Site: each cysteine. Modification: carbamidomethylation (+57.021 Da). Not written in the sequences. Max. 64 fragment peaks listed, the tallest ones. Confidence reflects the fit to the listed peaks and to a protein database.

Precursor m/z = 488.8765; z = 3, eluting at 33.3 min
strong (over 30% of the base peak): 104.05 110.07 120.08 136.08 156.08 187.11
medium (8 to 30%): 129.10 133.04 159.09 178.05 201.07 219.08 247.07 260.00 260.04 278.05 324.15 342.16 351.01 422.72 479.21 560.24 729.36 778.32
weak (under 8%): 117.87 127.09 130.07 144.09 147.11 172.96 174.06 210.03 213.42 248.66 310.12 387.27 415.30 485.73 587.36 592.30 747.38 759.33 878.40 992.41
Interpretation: MDVCETHLHWH, 99%
Mods: only the fixed ones
Molecular formula: C63H89N19O18S2
Error: +0.2 ppm
Explained intensity: 56%
Bond coverage: 7 of 10
Peak identities:
* 104.05 = immonium M
* 110.07 = immonium H
* 133.04 = immonium C(cam)
* 156.08 = y1
* 159.09 = immonium W
* 219.08 = a2
* 247.07 = b2
* 324.15 = y2-H2O
* 342.16 = y2
* 479.21 = y3
* 560.24 = y8²⁺
* 592.30 = y4
* 729.36 = y5

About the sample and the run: In terms of species, the sample is from Homo sapiens. The sample: material: cerebrospinal fluid; method: label-free nanoLC-MS/MS, Q Exactive DDA Top12. The method of fragmentation was HCD.